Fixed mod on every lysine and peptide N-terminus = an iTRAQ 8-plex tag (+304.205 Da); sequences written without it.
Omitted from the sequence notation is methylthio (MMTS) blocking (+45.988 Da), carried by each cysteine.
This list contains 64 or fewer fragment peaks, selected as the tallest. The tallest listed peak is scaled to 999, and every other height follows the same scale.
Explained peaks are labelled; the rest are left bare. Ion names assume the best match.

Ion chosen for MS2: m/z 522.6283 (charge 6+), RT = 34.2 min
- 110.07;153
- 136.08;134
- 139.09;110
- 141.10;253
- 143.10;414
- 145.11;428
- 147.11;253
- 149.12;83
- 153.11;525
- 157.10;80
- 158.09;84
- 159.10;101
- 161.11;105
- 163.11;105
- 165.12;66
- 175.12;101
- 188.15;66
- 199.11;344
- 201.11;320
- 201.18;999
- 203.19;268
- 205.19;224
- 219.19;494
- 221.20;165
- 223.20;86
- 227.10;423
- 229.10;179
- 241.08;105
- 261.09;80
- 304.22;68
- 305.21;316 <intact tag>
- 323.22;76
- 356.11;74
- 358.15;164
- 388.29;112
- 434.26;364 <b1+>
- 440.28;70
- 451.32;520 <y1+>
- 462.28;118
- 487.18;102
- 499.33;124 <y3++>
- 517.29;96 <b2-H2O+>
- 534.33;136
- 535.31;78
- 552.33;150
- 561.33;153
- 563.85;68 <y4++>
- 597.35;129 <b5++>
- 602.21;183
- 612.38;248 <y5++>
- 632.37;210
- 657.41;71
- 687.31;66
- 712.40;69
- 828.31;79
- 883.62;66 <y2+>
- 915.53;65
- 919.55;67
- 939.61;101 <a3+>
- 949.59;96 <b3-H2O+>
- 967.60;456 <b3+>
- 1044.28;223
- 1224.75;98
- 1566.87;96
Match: ETKPEPMEEDLPENKK - confident
Mass error: -1.3 ppm | Matched intensity: 22% | Cleavages seen: 8 of 15 | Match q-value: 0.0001 | Species: Homo sapiens | Stretches of unproven order: T2-K3, P4-E5, P6-L11

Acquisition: Sample from Homo sapiens. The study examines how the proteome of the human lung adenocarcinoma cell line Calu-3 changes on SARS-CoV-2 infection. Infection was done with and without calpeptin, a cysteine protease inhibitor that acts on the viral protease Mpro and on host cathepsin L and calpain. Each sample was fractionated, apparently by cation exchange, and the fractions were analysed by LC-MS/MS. Peptides were produced with trypsin as the protease. Instrument | TripleTOF 5600.